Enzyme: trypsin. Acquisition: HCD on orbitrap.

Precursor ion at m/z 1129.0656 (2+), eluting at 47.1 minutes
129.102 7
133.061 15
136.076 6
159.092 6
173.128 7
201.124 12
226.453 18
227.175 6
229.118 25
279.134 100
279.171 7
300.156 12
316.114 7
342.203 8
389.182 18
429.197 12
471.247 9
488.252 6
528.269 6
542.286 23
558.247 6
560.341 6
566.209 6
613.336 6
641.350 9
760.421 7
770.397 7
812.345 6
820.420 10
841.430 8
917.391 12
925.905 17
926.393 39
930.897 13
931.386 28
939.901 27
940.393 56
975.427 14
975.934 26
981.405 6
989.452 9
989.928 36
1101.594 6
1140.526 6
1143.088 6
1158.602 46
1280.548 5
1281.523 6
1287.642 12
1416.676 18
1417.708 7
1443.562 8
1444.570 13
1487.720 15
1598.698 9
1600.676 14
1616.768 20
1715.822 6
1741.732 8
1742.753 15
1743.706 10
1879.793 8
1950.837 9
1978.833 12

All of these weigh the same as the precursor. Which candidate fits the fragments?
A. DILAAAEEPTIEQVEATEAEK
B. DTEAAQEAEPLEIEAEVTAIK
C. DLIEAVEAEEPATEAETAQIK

C. Tally of matched b and y ions: 2 for A, 0 for B and 15 for C.

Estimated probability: 90%
Identified fragments:
560.341,y5+
760.421,y7+
1158.602,y11+
1287.642,y12+
1416.676,y13+
1487.720,y14+
1616.768,y15+
1715.822,y16+
229.118,b2+
342.203,b3+
471.247,b4+
542.286,b5+
641.350,b6+
770.397,b7+
841.430,b8+
129.102,y1-H2O+
201.124,a2+
300.156,internal EAV
429.197,internal EAVE